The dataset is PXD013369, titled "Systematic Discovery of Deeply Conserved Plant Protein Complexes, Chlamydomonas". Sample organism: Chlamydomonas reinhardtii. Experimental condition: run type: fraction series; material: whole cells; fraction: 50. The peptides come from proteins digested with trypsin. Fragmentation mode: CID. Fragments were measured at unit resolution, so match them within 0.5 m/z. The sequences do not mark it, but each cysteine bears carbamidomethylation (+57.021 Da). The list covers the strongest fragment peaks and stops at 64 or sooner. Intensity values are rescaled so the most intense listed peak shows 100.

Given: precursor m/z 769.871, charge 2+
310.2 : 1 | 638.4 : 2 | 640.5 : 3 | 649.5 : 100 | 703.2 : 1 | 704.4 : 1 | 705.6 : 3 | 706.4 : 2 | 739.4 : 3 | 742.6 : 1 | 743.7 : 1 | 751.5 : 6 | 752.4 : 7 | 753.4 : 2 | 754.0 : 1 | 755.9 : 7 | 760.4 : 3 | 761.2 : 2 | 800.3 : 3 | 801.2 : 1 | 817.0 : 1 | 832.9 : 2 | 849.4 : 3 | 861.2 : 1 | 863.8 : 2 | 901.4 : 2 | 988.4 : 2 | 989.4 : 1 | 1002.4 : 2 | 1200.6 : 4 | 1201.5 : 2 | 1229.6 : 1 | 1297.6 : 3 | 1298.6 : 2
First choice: AGLPPTTTPYDDYK (very high)
Mods: none | Elemental formula: C70H103N15O24 | Matched intensity: 69% | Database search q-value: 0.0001 | Protein match: Thiamine thiazole synthase, chloroplastic (THI1, A8J9T5) | Location: 52-65 | Taxon: Chlamydomonas reinhardtii | Residues whose order the peaks leave open: A1-L3, P5-T8, P9-D12, Y13-K14
Matched peaks:
649.5 → y11++
1200.6 → y10+
800.3 → y6+
1297.6 → y11+
640.5 → y11-H2O++
739.4 → b8+
1201.5 → y10+ isotope
1298.6 → y11+ isotope
310.2 → y2+
1229.6 → b12+
801.2 → y6+ isotope